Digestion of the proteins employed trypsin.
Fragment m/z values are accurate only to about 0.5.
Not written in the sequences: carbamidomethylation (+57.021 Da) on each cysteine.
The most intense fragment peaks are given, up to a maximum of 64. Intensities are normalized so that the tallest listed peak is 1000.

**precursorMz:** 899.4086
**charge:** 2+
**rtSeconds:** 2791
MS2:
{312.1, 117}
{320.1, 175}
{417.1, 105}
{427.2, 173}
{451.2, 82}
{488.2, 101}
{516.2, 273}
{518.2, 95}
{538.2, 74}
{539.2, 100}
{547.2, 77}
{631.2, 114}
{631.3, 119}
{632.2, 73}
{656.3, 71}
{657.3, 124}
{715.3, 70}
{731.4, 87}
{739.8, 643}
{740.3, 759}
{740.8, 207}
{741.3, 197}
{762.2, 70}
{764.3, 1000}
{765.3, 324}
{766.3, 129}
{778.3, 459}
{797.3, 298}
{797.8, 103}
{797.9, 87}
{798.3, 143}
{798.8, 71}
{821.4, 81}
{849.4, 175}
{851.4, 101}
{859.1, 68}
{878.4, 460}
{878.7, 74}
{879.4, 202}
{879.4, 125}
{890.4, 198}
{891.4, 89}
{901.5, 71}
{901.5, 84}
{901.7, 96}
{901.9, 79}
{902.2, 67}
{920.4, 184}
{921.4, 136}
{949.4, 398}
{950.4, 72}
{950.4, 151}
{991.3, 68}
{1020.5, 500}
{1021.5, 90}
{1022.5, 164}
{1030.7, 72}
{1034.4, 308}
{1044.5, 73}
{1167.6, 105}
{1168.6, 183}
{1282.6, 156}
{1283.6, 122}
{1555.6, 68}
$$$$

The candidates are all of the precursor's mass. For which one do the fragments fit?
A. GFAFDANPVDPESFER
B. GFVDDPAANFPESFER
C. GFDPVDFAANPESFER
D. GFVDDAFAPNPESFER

Choose C, GFDPVDFAANPESFER.

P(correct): 99%
Fragment annotation:
b3 320.1
b4 417.1
y3 451.2
a5 488.2
b5 516.2
y4 538.2
b6 631.3
y13++ 740.3
y6 764.3
y6 13C 765.3
b7 778.3
y14++ 797.3
a8 821.4
b8 849.4
y7 878.4
parent-H2O++ 890.4
b9 920.4
b9 13C 921.4
y8 949.4
y8 13C 950.4
y9 1020.5
y9 13C 1021.5
b10 1034.4
y10 1167.6
y11 1282.6
y11 13C 1283.6